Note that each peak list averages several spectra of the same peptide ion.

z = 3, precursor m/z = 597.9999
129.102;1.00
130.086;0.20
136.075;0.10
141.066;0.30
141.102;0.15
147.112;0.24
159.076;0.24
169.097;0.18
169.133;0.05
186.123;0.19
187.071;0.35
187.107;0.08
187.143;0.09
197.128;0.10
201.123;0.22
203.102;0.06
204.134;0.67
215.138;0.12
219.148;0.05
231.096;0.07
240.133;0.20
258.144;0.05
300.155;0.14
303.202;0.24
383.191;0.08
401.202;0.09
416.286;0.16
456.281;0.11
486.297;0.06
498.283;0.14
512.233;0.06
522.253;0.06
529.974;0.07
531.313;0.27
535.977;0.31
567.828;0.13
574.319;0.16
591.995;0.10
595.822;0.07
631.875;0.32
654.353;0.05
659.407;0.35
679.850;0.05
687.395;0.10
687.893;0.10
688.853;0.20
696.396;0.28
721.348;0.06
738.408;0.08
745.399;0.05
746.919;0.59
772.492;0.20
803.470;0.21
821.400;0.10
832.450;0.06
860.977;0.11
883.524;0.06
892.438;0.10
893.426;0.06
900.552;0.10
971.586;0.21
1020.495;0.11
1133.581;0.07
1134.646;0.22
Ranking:
1. ADLTEKYAQIKDIVGK (99%)
Modified residues: none | Chemical formula: C80H134N20O26 | Calculated mass: 1790.9778 Da | Share of listed intensity explained: 88% | Bonds covered: 15 of 15 | From protein: 5-methyltetrahydropteroyltriglutamate--homocysteine methyltransferase (metE, P25665) | Residues the ladder does not order: none
Assignments:
129.102;1.00 <y1-H2O+>
130.086;0.20 <y1-NH3+>
136.075;0.10 <imm. Y>
141.066;0.30 <unknown>
141.102;0.15 <unknown>
147.112;0.24 <y1+>
159.076;0.24 <a2+>
169.097;0.18 <unknown>
169.133;0.05 <unknown>
186.123;0.19 <y2-H2O+>
187.071;0.35 <b2+>
187.107;0.08 <y2-NH3+>
187.143;0.09 <int LT-CO>
197.128;0.10 <int LT-H2O>
201.123;0.22 <unknown>
203.102;0.06 <int TE-CO>
204.134;0.67 <y2+>
215.138;0.12 <int LT>
219.148;0.05 <unknown>
231.096;0.07 <int TE>
240.133;0.20 <int EK-H2O>
258.144;0.05 <int EK>
300.155;0.14 <b3+>
303.202;0.24 <y3+>
383.191;0.08 <b4-H2O+>
401.202;0.09 <b4+>
416.286;0.16 <y4+>
456.281;0.11 <int KDIV>
486.297;0.06 <y9++>
498.283;0.14 <y13+++>
512.233;0.06 <b5-H2O+>
522.253;0.06 <int TEKY>
529.974;0.07 <unknown>
531.313;0.27 <y5+>
535.977;0.31 <y14+++>
567.828;0.13 <y10++>
574.319;0.16 <y15+++>
591.995;0.10 <parent-H2O+++>
595.822;0.07 <unknown>
631.875;0.32 <y11++>
654.353;0.05 <unknown>
659.407;0.35 <y6+>
679.850;0.05 <b12-H2O++>
687.395;0.10 <y12-H2O++>
687.893;0.10 <y12-H2O++ iso1>
688.853;0.20 <b12++>
696.396;0.28 <y12++>
721.348;0.06 <unknown>
738.408;0.08 <y13-NH3++>
745.399;0.05 <b13++>
746.919;0.59 <y13++>
772.492;0.20 <y7+>
803.470;0.21 <y14++>
821.400;0.10 <b7+>
832.450;0.06 <unknown>
860.977;0.11 <y15++>
883.524;0.06 <y8-NH3+>
892.438;0.10 <b8+>
893.426;0.06 <unknown>
900.552;0.10 <y8+>
971.586;0.21 <y9+>
1020.495;0.11 <b9+>
1133.581;0.07 <b10+>
1134.646;0.22 <y10+>

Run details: Sample origin: Escherichia coli. MS/MS fragmentation: HCD.